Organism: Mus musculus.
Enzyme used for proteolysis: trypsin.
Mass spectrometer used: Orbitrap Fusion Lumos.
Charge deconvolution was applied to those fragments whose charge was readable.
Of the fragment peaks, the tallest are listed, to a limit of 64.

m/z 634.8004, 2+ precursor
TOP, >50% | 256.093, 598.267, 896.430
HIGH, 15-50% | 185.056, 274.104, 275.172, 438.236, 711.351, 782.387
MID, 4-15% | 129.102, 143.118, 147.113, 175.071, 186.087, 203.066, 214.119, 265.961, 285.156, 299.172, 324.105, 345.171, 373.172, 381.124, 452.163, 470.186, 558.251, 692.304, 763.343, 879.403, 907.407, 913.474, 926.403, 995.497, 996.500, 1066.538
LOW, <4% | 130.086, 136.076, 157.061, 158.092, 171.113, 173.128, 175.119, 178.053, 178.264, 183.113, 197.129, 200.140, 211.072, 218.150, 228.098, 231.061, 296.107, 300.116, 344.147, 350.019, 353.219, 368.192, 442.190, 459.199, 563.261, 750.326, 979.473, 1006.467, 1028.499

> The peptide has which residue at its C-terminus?
K, that is, lysine.

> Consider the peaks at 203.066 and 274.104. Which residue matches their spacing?
They sit 71.038 apart, and that matches alanine (A) (residue mass 71.037).

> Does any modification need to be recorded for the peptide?
Yes, the peptide carries carbamidomethylation on C8.

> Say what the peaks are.
147.11 y1, 218.15 y2, 275.17 y3, 438.24 y4, 598.27 y5, 711.35 y6, 782.39 y7, 896.43 y8, 995.50 y9, 1066.54 y10, 203.07 b2, 274.10 b3, 373.17 b4, 558.25 b6, 129.10 y1-H2O, 130.09 y1-NH3, 200.14 y2-H2O, 879.40 y8-NH3, 185.06 b2-H2O, 256.09 b3-H2O, 470.19 b5-NH3, 175.07 a2, 143.12 AV-CO internal, 158.09 NA-CO internal, 171.11 AV internal, 186.09 NA internal, 214.12 VN internal, 285.16 AVN internal, 299.17 NAI internal, 381.12 C(+57.02)YG internal, 452.16 C(+57.02)YGA internal, 459.20 NAIC(+57.02) internal, 136.08 immonium Y, 996.50 y9 isotope

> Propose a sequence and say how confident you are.
DSAVNAIC(+57.02)YGAK, 0.99